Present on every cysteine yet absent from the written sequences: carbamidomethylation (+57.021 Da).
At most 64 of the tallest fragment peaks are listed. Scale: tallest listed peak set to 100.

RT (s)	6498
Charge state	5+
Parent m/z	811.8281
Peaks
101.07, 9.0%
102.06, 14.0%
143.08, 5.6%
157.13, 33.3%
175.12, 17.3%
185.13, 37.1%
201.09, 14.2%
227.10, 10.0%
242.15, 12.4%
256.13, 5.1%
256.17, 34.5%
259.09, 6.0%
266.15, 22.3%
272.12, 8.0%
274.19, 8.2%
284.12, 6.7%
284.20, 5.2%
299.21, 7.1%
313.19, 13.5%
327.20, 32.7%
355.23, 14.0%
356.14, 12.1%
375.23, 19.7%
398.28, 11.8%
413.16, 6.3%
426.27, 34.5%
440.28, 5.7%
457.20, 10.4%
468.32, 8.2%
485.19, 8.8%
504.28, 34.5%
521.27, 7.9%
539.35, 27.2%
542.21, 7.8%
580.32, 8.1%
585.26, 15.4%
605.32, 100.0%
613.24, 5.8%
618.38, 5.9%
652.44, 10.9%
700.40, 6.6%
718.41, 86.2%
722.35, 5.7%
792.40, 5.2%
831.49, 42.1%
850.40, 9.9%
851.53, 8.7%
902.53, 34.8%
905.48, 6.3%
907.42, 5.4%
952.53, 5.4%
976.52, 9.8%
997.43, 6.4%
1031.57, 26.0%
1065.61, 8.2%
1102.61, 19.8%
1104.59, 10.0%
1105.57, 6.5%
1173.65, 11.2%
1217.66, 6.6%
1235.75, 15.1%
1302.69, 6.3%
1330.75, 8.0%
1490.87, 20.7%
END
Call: ALAAVLLQALDRPASPPAPSGSQQGPEEEAAEALLTETVR at M+1
Probability: 0.90
Modifications: none; Theoretical neutral mass: 4053.1019 Da; Protein match: Neurosecretory protein VGF (VGF, O15240); Location: 81-120
Labelled peaks: {"imm Q": 101.07, "imm E": 102.06, "internal AA": 143.08, "a2": 157.13, "y1": 175.12, "b2": 185.13, "internal EA": 201.09, "internal PE": 227.10, "internal LQ": 242.15, "internal PAS": 256.13, "b3": 256.17, "internal EE": 259.09, "internal PPA": 266.15, "internal EAA": 272.12, "y2": 274.19, "internal GPE": 284.12, "internal AVL": 284.20, "a4": 299.21, "internal LQA": 313.19, "b4": 327.20, "internal LLQ": 355.23, "internal PEE": 356.14, "y3": 375.23, "a5": 398.28, "internal GPEE": 413.16, "b5": 426.27, "internal PSGSQ": 457.20, "internal PEEE": 485.19, "y4": 504.28, "internal PASPPA": 521.27, "b6": 539.35, "internal PSGSQQ": 585.26, "y5": 605.32, "b12^2": 618.38, "b7": 652.44, "y6-H2O": 700.40, "y6": 718.41, "y7": 831.49, "b9": 851.53, "y8": 902.53, "y9": 1031.57, "y10": 1102.61, "y11": 1173.65, "b12": 1235.75, "y12": 1302.69, "b15": 1490.87}

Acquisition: Sample species: Homo sapiens. Experimental condition: material: cerebrospinal fluid; method: label-free nanoLC-MS/MS, Q Exactive DDA Top12. Peptides were fragmented with HCD.